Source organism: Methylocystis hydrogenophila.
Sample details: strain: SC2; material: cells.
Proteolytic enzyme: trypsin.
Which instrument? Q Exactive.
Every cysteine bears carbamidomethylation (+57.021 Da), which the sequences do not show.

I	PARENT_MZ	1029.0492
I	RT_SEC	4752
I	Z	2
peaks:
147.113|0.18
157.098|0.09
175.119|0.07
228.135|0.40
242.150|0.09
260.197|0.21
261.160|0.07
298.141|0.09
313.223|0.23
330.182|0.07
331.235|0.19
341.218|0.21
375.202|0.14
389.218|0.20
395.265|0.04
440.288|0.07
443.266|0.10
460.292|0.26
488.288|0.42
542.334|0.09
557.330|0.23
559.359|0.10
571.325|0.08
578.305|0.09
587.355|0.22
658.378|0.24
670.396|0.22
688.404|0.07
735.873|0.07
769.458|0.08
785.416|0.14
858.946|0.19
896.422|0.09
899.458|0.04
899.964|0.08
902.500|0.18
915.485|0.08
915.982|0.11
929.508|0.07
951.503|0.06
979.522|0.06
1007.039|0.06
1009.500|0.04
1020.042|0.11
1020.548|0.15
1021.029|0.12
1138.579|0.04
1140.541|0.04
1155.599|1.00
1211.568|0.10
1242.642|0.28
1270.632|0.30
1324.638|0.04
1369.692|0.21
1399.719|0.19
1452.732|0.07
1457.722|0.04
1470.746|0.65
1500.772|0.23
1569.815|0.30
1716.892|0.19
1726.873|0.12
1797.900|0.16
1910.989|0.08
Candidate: VGALFVTVDPERDTPEALK 99%
Mods: none; Calculated monoisotopic mass: 2056.0841 Da; Cleavages seen: 15 of 18; Precursor neutral mass: 2056.084 Da; Residues the ladder does not order: P10-E11, R12-D13, P15-E16
Ion assignments:
m/z 1155.599: y10
m/z 1470.746: y13
m/z 488.288: b5
m/z 228.135: b3
m/z 1270.632: y11
m/z 1569.815: y14
m/z 460.292: a5
m/z 658.378: y6
m/z 557.330: y5
m/z 313.223: y3-H2O
m/z 1500.772: b14
m/z 587.355: b6
m/z 670.396: b7-H2O
m/z 341.218: b4
m/z 1369.692: y12
m/z 260.197: y2
m/z 389.218: internal-GALF
m/z 858.946: y15++
m/z 1399.719: b13
m/z 1716.892: y15
m/z 331.235: y3
m/z 902.500: b9
m/z 147.113: y1
m/z 1797.900: b17
m/z 1020.548: precursor-H2O++ 13C
m/z 785.416: y14++
m/z 1726.873: b16
m/z 915.982: y16++ 13C
m/z 1020.042: precursor-H2O++
m/z 559.359: a6
m/z 242.150: internal-GAL
m/z 298.141: internal-PEA
m/z 157.098: b2
m/z 578.305: y10++
m/z 1910.989: b18
m/z 915.485: y16++
m/z 769.458: b8-H2O
m/z 929.508: y8
m/z 261.160: internal-LF
m/z 1452.732: y13-H2O
m/z 688.404: b7
m/z 735.873: y13++
m/z 979.522: y18++
m/z 1138.579: y10-NH3
m/z 899.458: b17++